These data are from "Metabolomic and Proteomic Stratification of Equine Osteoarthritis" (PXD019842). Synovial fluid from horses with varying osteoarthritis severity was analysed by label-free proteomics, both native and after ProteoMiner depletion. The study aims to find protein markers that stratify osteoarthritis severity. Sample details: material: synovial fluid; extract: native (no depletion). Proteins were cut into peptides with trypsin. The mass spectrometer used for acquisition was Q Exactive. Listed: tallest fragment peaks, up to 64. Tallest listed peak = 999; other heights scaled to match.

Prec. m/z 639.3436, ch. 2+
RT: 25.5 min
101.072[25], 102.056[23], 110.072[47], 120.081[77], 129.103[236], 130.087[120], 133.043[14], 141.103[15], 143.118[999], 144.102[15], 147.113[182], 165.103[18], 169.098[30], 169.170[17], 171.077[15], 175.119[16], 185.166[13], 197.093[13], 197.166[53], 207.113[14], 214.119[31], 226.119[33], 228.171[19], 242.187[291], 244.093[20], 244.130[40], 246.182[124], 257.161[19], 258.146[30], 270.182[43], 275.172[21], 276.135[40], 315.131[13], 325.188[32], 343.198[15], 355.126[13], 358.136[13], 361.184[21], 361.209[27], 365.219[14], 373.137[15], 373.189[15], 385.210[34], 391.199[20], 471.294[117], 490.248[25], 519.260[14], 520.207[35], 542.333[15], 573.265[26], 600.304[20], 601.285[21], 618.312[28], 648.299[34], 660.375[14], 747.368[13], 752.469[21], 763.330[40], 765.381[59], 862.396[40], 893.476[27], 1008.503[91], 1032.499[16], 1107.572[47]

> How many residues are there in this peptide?
Its length is 10 residues.

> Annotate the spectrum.
| m/z | ion |
|---|---|
| 101.072 | Q immonium |
| 102.056 | E immonium |
| 120.081 | F immonium |
| 129.103 | y1-H2O |
| 130.087 | y1-NH3 |
| 143.118 | a1 |
| 147.113 | y1 |
| 228.171 | y2-H2O |
| 242.187 | a2 |
| 244.130 | int DK |
| 246.182 | y2 |
| 270.182 | b2 |
| 276.135 | int FQ |
| 343.198 | y3-H2O |
| 355.126 | int QED-H2O |
| 361.209 | y3 |
| 373.137 | int QED |
| 385.210 | b3 |
| 391.199 | int DKF |
| 490.248 | y4 |
| 519.260 | int DKFQ |
| 520.207 | int FQED |
| 600.304 | y5-H2O |
| 601.285 | y5-NH3 |
| 618.312 | y5 |
| 660.375 | b5 |
| 747.368 | y6-H2O |
| 765.381 | y6 |
| 893.476 | y7 |
| 1008.503 | y8 |
| 1032.499 | b8 |
| 1107.572 | y9 |

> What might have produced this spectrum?
[Carbamidomethyl]-LVDKFQEDVK - 0.90

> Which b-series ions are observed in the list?
b2, b3, b5 and b8.

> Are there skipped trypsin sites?
1 found, after K4.